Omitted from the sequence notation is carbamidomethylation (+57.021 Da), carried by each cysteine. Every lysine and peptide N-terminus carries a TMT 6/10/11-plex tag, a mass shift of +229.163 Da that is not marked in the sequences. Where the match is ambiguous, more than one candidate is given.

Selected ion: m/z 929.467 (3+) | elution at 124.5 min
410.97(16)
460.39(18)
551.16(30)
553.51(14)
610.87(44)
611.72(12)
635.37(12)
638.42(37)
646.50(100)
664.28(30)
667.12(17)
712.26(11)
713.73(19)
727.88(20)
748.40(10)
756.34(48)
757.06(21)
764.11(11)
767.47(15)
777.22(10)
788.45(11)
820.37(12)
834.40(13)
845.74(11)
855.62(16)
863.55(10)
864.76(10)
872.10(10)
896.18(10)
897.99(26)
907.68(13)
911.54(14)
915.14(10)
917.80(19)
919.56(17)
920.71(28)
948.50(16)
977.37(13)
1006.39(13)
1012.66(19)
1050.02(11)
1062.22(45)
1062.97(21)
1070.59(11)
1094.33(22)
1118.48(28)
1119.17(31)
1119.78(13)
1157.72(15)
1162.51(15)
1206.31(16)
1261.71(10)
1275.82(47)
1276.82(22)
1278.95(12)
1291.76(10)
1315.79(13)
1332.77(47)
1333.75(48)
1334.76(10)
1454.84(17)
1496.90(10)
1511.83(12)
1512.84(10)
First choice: HPDLQVWDAYGPTENAVISTMGR
Estimated confidence: 99%
Modifications: only the fixed ones; Elemental formula: C120[13C]4H189N32[15N]O38S; Calculated mass: 2785.3697 Da; Backbone bonds with an ion: 13 of 22; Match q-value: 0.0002; Protein's organism: Paratrimastix pyriformis; Observed mass: 2785.379 Da
Interpreted peaks:
410.97: b5²⁺
460.39: b6²⁺
551.16: y5
553.51: b7²⁺
610.87: b8²⁺
638.42: y12²⁺
646.50: b9²⁺
664.28: y6
667.12: y13²⁺
727.88: b10²⁺
748.40: y14²⁺
756.34: b11²⁺
820.37: b5
834.40: y8
855.62: b13²⁺
919.56: b6
948.50: y9
977.37: b15²⁺
1012.66: b16²⁺
1062.22: b17²⁺
1118.48: b18²⁺
1162.51: b19²⁺ or y21²⁺
1275.82: y12
1276.82: y12 isotope
1291.76: b9
1332.77: y13
1333.75: y13 isotope
1454.84: b10
1511.83: b11
1512.84: b11 isotope

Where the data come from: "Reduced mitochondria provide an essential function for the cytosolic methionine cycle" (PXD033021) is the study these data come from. Derived from Paratrimastix pyriformis. Conditions of this sample: material: cells; tmt channels: differential centrifugation subcellular fractions (LOPIT). Proteins were proteolysed with trypsin. Mass spectrometer: Orbitrap Fusion. Fragmentation method: CID. Fragment masses are of low resolution, good to about 0.5 m/z.